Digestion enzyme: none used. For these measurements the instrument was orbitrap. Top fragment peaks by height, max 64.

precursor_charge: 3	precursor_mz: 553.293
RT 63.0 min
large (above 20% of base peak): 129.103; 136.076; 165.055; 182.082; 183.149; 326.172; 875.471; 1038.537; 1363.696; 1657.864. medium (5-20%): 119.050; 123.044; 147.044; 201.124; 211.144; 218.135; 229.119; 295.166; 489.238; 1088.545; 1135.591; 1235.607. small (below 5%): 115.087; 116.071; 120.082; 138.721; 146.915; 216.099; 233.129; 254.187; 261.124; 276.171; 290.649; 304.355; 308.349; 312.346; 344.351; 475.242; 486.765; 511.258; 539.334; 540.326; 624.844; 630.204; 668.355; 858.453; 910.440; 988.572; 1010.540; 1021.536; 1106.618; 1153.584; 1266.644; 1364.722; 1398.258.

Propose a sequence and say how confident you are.
KFKRAEDYPIDLY
Assignment confidence: confident

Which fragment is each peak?
immonium F (120.08); immonium Y (136.08); y1 (182.08); int PI-CO (183.15); int ID-CO (201.12); int PI (211.14); int ID (229.12); int YP-CO (233.13); int YP (261.12); b2 (276.17); y2 (295.17); int PID (326.17); int DYPI (489.24); b8-NH3(2+) (511.26); b10(2+) (624.84); b7-NH3 (858.45); b7 (875.47); a8 (1010.54); b8 (1038.54); b9 (1135.59); b11 (1363.70); parent (1657.86)

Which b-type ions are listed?
b2, b7, b8, b9, b10 and b11.